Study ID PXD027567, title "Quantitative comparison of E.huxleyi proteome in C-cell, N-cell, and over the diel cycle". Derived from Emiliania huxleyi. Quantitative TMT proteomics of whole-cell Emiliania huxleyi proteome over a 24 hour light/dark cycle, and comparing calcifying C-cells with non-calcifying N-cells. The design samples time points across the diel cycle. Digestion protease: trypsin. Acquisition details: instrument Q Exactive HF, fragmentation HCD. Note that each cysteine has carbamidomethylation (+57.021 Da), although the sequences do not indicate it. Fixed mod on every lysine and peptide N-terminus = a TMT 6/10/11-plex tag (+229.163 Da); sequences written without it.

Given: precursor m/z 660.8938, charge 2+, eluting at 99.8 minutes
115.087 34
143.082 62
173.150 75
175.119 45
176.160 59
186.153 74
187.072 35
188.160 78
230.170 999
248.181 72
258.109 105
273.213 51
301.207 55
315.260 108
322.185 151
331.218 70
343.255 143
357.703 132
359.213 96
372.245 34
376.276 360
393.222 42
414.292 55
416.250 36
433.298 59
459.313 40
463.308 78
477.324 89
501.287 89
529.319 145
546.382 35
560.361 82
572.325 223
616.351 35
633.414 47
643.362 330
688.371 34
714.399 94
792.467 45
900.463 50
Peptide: LADSLESK
Confidence: confident, 99%
Theoretical neutral mass: 1319.7702 Da
Error: +2.1 ppm
Bonds covered: 6 of 7
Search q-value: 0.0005
Protein match: Uncharacterized protein (EMIHUDRAFT_356827, R1BUE7)
Species: Emiliania huxleyi
Observed mass: 1319.773 Da
Order not shown by the fragments: L5-E6
Peak identities: 230.170 (tag ion), 376.276 (y1), 529.319 (b3), 343.255 (b1), 315.260 (a1), 463.308 (y2), 414.292 (b2), 792.467 (y5), 616.351 (b4)